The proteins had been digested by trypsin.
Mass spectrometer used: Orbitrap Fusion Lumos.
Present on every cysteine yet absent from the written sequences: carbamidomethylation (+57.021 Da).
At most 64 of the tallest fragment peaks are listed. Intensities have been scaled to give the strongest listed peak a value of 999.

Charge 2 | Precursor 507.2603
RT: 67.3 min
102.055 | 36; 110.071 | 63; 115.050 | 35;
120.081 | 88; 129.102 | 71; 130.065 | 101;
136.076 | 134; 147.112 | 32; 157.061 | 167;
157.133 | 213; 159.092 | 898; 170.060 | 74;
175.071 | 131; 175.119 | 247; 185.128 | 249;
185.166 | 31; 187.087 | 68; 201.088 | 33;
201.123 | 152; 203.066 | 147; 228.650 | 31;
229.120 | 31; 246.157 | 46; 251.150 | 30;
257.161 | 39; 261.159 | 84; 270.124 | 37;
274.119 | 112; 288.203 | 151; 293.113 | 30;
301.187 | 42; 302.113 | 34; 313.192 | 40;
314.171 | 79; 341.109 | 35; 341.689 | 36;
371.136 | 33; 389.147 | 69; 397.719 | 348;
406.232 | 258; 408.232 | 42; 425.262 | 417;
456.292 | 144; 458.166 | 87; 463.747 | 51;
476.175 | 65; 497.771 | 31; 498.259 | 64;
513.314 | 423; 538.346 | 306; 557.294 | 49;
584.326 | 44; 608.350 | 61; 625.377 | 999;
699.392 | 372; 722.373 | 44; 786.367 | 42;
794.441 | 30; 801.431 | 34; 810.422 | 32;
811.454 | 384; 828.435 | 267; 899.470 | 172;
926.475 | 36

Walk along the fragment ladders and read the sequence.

The neutral mass calculated from the precursor m/z 507.2603 and charge 2+ is 1012.506 Da.

We read the y series from the C-terminus, starting from water plus a proton (19.018):
y1 175.119: +156.101 = R
y2 288.203: +113.084 = L/I
y3 425.262: +137.059 = H
y4 538.346: +113.084 = L/I
y5 625.377: +87.031 = S
y6 811.454: +186.077 = W
y7 926.475: +115.021 = D
How far from the last y ion to MH+? 87.04 = S

Starting from a proton (1.007), the b series reads from the N-terminus:
b2 203.066: +202.059 = a gap, perhaps A + M, or D + S
b3 389.147: +186.081 = W
b4 476.175: +87.028 = S

The match is SDWSIHLR (calculated mass 1012.509 Da). Telling L from I takes more than these masses.

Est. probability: 99%
Explained peaks: y1 (175.119) | y2 (288.203) | y3 (425.262) | y4 (538.346) | y5 (625.377) | y5(2+) (313.192) | y6 (811.454) | y6(2+) (406.232) | y7 (926.475) | y7(2+) (463.747) | b2 (203.066) | b3 (389.147) | b4 (476.175) | y3-NH3 (408.232) | y5-NH3 (608.350) | y6-NH3(2+) (397.719) | b3-H2O (371.136) | b4-H2O (458.166) | a2 (175.071) | precursor-H2O(2+) (498.259) | int. SI (201.123) | int. IH (251.150) | int. WS (274.119) | int. DW (302.113) | imm H (110.071) | imm W (159.092)